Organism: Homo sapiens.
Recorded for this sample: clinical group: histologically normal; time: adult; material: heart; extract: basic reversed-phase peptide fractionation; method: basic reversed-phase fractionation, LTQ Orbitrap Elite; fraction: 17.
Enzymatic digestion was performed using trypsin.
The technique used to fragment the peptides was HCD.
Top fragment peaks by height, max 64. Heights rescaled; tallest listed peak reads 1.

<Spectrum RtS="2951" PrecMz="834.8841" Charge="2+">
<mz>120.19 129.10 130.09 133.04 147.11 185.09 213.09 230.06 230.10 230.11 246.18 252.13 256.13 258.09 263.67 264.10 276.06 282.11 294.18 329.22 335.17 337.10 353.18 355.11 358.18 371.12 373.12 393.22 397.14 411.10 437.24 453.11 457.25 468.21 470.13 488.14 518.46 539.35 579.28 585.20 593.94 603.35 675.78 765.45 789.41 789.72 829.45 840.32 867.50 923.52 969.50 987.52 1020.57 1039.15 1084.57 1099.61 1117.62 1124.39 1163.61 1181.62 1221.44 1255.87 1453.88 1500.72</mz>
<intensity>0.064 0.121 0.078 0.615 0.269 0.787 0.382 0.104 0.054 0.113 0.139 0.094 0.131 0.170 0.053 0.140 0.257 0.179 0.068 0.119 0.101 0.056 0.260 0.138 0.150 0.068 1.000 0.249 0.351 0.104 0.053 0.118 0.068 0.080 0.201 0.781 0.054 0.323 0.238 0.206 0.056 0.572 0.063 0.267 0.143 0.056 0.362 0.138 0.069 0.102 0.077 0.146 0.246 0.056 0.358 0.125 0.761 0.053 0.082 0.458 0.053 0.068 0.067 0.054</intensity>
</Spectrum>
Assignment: DPC[Carbamidomethyl]DPPGTPEPIM[Oxidation]VK (very strong, 99%)
PTMs: carbamidomethylation on C3 and oxidation on M13; Bond coverage: 10 of 14; Protein's organism: Homo sapiens; Residues the ladder does not order: D1-P2, G7-T8, P9-E10, P11-I12
Annotation: 129.10 y1-H2O; 130.09 y1-NH3; 133.04 immonium C(cam); 147.11 y1; 185.09 a2; 213.09 b2; 230.10 internal-PC[Carbamidomethyl]-CO; 246.18 y2; 252.13 internal-PPG; 256.13 internal-PGT; 258.09 internal-PC[Carbamidomethyl]; 276.06 internal-C[Carbamidomethyl]D; 329.22 y3-CH4SO; 353.18 internal-PPGT; 355.11 b3-H2O; 358.18 internal-PIM[Oxidation]; 373.12 b3; 393.22 y3; 437.24 internal-PEPI; 457.25 internal-PIM[Oxidation]V; 470.13 b4-H2O; 488.14 b4; 539.35 y5-CH4SO; 579.28 internal-PPGTPE; 585.20 b5; 603.35 y5; 765.45 y7-CH4SO; 829.45 y7; 840.32 b8; 923.52 y9-CH4SO; 969.50 y9-H2O; 987.52 y9; 1020.57 y10-CH4SO; 1084.57 y10; 1117.62 y11-CH4SO; 1163.61 y11-H2O; 1181.62 y11